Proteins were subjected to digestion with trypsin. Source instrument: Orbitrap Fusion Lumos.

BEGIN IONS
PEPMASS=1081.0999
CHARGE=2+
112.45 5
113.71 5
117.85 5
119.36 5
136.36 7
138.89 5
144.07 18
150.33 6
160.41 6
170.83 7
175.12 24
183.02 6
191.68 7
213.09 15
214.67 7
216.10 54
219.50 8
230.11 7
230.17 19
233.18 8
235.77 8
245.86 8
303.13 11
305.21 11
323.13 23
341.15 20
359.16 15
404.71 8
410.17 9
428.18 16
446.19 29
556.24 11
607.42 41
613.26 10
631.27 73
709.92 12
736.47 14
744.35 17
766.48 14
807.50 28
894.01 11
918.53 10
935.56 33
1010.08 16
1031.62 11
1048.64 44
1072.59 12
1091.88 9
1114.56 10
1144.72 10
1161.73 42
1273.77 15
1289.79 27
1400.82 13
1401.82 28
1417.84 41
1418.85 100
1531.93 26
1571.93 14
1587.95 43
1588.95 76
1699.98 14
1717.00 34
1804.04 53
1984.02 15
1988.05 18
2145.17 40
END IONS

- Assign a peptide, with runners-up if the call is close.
  [+42.0106]-TSQSQGIQQLLQAEK[+304.2071]R
Match confidence: very high

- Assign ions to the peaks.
  144.07 is b1, 175.12 is y1, 213.09 is b2-H2O, 216.10 is int SQ, 303.13 is int SQS, 305.21 is tag ion, 341.15 is b3-H2O, 359.16 is b3, 428.18 is b4-H2O, 446.19 is b4, 556.24 is b5-H2O, 607.42 is y2, 613.26 is b6-H2O, 631.27 is b6, 736.47 is y3, 744.35 is b7, 807.50 is y4, 918.53 is y5-NH3, 935.56 is y5, 1031.62 is y6-NH3, 1048.64 is y6, 1072.59 is precursor-NH3++, 1161.73 is y7, 1289.79 is y8, 1400.82 is y9-NH3, 1417.84 is y9, 1587.95 is y11, 1588.95 is y11 isotope

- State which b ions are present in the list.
  b1, b3, b4, b6 and b7.